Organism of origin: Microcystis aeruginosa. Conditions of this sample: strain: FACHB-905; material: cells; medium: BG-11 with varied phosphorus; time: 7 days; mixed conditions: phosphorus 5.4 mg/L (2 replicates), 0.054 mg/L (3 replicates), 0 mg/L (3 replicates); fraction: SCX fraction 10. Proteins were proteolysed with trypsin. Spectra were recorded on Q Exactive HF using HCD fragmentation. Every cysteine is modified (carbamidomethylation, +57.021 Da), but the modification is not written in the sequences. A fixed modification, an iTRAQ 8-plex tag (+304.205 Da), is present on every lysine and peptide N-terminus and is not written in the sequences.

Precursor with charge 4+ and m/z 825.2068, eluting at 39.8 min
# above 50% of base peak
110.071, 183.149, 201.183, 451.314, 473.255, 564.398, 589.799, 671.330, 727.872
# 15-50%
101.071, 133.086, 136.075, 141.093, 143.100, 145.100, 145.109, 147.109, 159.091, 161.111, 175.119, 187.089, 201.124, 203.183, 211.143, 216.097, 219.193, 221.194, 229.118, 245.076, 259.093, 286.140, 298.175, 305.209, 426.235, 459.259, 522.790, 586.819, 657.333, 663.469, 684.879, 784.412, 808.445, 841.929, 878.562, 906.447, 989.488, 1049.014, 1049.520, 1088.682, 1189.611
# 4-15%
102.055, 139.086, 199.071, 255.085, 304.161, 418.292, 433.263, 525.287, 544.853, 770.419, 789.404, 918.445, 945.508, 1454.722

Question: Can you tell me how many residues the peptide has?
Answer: 23 residues long.

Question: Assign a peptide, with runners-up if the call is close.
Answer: RETETQEYLIN[Deamidated]EVEGLPISQVLK (0.98)

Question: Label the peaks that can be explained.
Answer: imm Q at 101.071 | imm E at 102.055 | imm Y at 136.075 | int VEG at 286.140 | int PIS at 298.175 | whole tag at 305.209 | int PISQ at 426.235 | y1 at 451.314 | b6++ at 525.287 | y7++ at 544.853 | y2 at 564.398 | b7++ at 589.799 | y3 at 663.469 | b8++ at 671.330 | b9++ at 727.872 | b10++ at 784.412 | b11++ at 841.929 | y5 at 878.562 | b12++ at 906.447 | b15++ at 1049.014 | b15++ isotope at 1049.520 | y7 at 1088.682 | b9 at 1454.722